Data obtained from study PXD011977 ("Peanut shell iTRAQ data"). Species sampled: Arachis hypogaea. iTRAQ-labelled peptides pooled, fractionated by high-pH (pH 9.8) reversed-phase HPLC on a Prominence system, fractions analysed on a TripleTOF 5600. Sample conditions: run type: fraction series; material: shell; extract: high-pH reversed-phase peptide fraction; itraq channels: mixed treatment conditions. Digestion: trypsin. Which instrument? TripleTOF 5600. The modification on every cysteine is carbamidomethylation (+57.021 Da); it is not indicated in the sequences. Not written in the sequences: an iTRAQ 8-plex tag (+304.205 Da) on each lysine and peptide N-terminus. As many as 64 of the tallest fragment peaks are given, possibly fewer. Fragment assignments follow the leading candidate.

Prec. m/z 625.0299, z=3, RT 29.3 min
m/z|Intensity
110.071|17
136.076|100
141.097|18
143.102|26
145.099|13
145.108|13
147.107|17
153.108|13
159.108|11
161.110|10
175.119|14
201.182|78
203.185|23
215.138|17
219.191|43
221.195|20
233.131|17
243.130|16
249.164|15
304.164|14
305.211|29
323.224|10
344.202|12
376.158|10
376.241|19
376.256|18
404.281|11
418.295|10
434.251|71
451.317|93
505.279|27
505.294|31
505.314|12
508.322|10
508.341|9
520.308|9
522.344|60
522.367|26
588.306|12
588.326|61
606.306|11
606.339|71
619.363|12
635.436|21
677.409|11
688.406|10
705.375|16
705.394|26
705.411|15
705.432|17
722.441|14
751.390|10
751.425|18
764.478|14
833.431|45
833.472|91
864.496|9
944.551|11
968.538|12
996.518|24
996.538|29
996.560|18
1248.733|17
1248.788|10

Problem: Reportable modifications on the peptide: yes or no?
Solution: No, none.

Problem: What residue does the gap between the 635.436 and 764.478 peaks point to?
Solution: The two peaks differ by 129.042; this matches glutamate (E), residue mass 129.043.

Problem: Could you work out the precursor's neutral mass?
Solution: Multiplying (m/z − 1.00728) by 3 gives a neutral mass of 1872.068 Da.

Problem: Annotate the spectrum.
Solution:
mz,ion
451.32,y1+ +K
635.44,y3+ +LA
764.48,y4+ +E
434.25,b1+ +E
505.29,b2+ +A
606.34,b3+ +T
705.41,b4+ +V
833.47,b5+ +Q
996.54,b6+ +Y
588.33,b3-H2O+
677.41,a4+
968.54,a6+
619.36,precursor-NH3+++
136.08,immonium Y
305.21,cleaved tag

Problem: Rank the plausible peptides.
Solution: EATVQYLELAK
Estimated probability: 99%
Competing matches: none

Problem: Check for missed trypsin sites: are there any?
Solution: None were missed.

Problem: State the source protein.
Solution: NADP-dependent oxidoreductase domain-containing protein (Ahy_B02g059389, A0A445AGM3), residues 336 to 346 (other genes whose proteins hold it: 1).